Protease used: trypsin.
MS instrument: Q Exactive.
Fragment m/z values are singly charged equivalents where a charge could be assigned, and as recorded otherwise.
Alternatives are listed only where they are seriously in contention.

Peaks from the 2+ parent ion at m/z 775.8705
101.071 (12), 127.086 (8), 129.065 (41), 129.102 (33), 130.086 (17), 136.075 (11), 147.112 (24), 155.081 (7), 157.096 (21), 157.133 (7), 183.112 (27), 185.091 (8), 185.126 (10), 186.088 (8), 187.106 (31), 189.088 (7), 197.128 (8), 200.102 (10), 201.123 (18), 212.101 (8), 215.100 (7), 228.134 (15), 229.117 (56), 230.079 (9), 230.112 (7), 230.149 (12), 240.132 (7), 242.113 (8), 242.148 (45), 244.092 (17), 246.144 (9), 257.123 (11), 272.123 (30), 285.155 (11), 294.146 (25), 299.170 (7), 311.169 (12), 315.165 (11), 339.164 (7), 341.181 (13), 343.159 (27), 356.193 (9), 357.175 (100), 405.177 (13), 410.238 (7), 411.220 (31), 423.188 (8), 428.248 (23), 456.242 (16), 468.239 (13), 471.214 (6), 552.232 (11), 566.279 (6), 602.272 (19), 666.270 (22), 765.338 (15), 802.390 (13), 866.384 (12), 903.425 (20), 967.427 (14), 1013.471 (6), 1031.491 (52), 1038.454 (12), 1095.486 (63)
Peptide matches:
1. GALDVGATTVNEEM[Oxidation]K (0.99)
Modifications: oxidation on M14
Formula: C63H107N17O26S
Bond coverage: 13 of 14
Measured neutral mass: 1549.726 Da
Stretches of unproven order: G1-A2
Annotation: b4 at 357.175 | y10 at 1095.486 | y10-CH4SO at 1031.491 | b3 at 242.148 | b2 at 129.065 | y1-H2O at 129.102 | internal DVG at 272.123 | internal VNE at 343.159 | y2 at 294.146 | y1 at 147.112 | a5 at 428.248 | y5 at 666.270 | y5-CH4SO at 602.272 | y1-NH3 at 130.086 | b5 at 456.242 | y6 at 765.338 | internal VGA at 228.134 | y8 at 967.427 | y7-CH4SO at 802.390 | y3-H2O at 405.177 | y7 at 866.384 | y2-CH4SO at 230.149 | a2 at 101.071 | y9 at 1038.454 | internal TVN at 315.165 | y4 at 552.232 | internal GAT-H2O at 212.101 | y3 at 423.188 | internal GAT at 230.112 | b4-H2O at 339.164